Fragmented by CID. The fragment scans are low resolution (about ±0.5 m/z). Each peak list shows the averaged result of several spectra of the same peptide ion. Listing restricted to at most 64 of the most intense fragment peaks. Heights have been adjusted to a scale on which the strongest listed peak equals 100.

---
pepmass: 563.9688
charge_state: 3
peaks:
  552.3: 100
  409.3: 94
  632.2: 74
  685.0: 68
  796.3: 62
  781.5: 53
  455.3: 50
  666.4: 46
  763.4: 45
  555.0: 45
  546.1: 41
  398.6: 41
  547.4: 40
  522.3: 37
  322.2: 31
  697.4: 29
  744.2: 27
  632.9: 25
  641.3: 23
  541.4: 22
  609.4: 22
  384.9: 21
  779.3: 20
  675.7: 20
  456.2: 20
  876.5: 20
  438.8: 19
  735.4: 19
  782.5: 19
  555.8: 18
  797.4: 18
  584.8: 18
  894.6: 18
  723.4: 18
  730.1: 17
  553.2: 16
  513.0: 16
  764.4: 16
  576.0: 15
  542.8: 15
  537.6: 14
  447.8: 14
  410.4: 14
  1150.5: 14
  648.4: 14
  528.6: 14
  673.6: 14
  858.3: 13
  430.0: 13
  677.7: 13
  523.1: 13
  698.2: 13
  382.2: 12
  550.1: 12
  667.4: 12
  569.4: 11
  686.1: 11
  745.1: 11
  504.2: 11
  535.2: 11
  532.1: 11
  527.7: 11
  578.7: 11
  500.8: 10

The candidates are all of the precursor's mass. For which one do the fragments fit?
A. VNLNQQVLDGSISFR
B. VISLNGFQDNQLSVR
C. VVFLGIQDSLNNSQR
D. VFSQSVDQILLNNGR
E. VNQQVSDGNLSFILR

Candidate A. Count the b and y ions that match: 11 for A, 3 for B, 3 for C, 4 for D and 2 for E.

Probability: 99%
Fragment assignments: 322.2 (y2) | 398.6 (b7(2+)) | 409.3 (y3) | 410.4 (y3 13C) | 447.8 (y8(2+)) | 455.3 (b8(2+)) | 513.0 (b9(2+)) | 522.3 (y4) | 552.3 (b5-17 or y10-18(2+)) | 569.4 (b5) | 576.0 (b11-18(2+)) | 584.8 (b11(2+)) | 609.4 (y5) | 641.3 (b12(2+)) | 648.4 (y6-18) | 666.4 (y6) | 667.4 (y6 13C) | 685.0 (b13(2+)) | 697.4 (b6) | 781.5 (y7) | 782.5 (y7 13C) | 796.3 (y14(2+)) | 894.6 (y8)